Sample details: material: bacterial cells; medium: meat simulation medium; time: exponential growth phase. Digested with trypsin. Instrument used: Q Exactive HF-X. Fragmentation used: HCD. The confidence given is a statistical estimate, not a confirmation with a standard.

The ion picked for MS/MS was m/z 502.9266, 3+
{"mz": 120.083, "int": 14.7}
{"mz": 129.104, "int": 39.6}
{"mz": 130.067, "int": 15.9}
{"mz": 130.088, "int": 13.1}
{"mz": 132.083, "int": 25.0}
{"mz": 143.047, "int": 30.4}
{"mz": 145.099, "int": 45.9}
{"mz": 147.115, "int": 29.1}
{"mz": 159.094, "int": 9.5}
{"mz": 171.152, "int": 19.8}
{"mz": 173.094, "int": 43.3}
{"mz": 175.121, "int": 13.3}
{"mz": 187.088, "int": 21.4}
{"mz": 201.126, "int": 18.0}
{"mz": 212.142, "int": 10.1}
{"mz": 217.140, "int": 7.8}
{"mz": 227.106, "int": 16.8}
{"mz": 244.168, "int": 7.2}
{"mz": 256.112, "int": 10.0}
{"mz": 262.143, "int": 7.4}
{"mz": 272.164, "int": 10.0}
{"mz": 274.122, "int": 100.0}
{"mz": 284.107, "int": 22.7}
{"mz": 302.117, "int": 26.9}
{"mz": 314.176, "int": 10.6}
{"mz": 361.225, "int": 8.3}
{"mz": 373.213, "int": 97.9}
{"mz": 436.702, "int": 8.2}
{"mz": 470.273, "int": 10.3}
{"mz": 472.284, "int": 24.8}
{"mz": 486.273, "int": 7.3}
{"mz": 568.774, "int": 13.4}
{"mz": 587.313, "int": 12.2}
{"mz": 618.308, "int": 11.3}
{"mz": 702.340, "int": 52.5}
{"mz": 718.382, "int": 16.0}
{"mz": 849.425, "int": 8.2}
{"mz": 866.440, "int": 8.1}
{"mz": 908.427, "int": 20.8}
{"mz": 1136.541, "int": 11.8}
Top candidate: TAVVDISNDAMKDK
Match confidence: 90%
Modified residues: none | Theoretical neutral mass: 1505.7396 Da | Precursor mass error: +12.2 ppm | Backbone bonds with an ion: 6 of 13 | Precursor neutral mass: 1505.758 Da | Stretches of unproven order: T1-A2, D5-I6, S7-K12
Annotation:
ion	m/z
y1-H2O	129.104
y1-NH3	130.088
a2	145.099
y1	147.115
b2	173.094
a3	244.168
y2	262.143
b3	272.164
int. VVD	314.176
y3-NH3	373.213
y10^2	568.774
y11^2	618.308
y8	908.427
y10	1136.541